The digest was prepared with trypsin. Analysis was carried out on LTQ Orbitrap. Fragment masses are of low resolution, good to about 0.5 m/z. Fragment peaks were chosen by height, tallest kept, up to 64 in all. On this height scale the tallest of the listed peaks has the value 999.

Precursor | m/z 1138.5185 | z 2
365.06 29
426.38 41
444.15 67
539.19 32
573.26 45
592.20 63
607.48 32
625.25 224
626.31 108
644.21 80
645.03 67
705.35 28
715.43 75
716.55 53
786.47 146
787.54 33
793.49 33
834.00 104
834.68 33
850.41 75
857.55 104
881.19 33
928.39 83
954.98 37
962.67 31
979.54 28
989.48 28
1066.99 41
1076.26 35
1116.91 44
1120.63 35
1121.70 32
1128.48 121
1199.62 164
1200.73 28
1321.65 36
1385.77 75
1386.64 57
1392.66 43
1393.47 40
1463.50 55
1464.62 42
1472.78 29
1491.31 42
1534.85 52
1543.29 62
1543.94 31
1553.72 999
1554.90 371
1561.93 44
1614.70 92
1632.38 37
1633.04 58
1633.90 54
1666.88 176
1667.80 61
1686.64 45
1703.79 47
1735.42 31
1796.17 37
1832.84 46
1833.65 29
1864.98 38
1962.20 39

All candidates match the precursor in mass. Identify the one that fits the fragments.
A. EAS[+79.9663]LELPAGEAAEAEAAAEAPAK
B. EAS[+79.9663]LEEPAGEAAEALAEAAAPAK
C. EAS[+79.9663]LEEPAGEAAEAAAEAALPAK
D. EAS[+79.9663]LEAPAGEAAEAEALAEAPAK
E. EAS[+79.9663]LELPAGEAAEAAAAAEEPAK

EAS[+79.9663]LELPAGEAAEAAAAAEEPAK, candidate E.

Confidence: very high
Peak labels:
ion	m/z
y4	444.15
y5	573.26
y6	644.21
y7	715.43
y8	786.47
y9	857.55
y10	928.39
y12	1128.48
y13	1199.62
y15	1385.77
y17	1553.72
y18	1666.88
y18 2+	834.00
y20 2+	954.98
b18	1703.79
b19	1832.84
y4-H2O	426.38
y21-H3PO4 2+	989.48
b5-H2O	592.20
b6-H3PO4	625.25
b6-H2O	705.35
b8-H3PO4	793.49
b9-H3PO4	850.41
b10-H3PO4	979.54
b14-H3PO4	1321.65
b15-H3PO4	1392.66
b15-H2O	1472.78
b17-H3PO4	1534.85
b17-H2O	1614.70
b6-H3PO4 13C	626.31
y8 13C	787.54
y13 13C	1200.73
y15 13C	1386.64
b15-H3PO4 13C	1393.47
y17 13C	1554.90
y18 13C	1667.80
b19 13C	1833.65